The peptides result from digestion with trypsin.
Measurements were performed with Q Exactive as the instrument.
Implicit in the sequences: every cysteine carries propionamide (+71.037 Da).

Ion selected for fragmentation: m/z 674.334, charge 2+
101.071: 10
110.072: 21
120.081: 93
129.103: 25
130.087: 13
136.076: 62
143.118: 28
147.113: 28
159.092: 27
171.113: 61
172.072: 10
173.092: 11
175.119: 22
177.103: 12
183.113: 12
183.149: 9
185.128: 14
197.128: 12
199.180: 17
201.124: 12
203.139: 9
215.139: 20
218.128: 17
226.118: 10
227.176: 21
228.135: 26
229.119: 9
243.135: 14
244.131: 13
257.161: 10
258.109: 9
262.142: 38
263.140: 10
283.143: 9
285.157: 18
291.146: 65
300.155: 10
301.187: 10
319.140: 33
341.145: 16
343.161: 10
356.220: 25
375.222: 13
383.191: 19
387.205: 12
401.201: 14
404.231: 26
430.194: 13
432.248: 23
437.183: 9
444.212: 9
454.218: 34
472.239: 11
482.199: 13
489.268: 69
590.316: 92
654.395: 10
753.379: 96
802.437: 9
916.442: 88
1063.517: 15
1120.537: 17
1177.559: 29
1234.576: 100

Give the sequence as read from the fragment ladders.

The precursor is at m/z 674.334, its charge is 2+, and its neutral mass is 1346.653 Da.

The y series is read from the C-terminus and starts from water plus a proton (19.018):
y1 147.113: +128.095 = K
y2 262.142: +115.029 = D
y3 375.222: +113.080 = L/I
y4 432.248: +57.026 = G
y5 489.268: +57.020 = G
y6 590.316: +101.048 = T
y7 753.379: +163.063 = Y
y8 916.442: +163.063 = Y
y9 1063.517: +147.075 = F
y10 1120.537: +57.020 = G
y11 1177.559: +57.022 = G
y12 1234.576: +57.017 = G
Step from the last y ion to MH+: 113.08 = L/I

b series, N-terminal end first, starting from the mass of a proton (1.007):
b2 171.113: +170.106 = a gap consistent with A + V, or G + L/I
b3 228.135: +57.022 = G
b4 285.157: +57.022 = G

So the match is IGGGFYYTGGIDK, and its mass works out to 1346.651 Da. The steps do not tell L from I, so the letters chosen there are not shown by the ladders.

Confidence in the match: 99%
Marked peaks: {"1234.576": "y(12)", "753.379": "y(7)", "120.081": "immonium F", "590.316": "y(6)", "916.442": "y(8)", "489.268": "y(5)", "136.076": "immonium Y", "171.113": "b(2)", "262.142": "y(2)", "319.140": "internal GGGF", "1177.559": "y(11)", "143.118": "a(2)", "147.113": "y(1)", "228.135": "b(3)", "129.103": "y(1)-H2O", "432.248": "y(4)", "285.157": "b(4)", "1120.537": "y(10)", "1063.517": "y(9)", "130.087": "y(1)-NH3", "244.131": "y(2)-H2O", "375.222": "y(3)", "201.124": "internal ID-CO", "472.239": "y(5)-NH3", "343.161": "internal GGID", "257.161": "a(4)", "172.072": "internal GGG", "229.119": "internal ID"}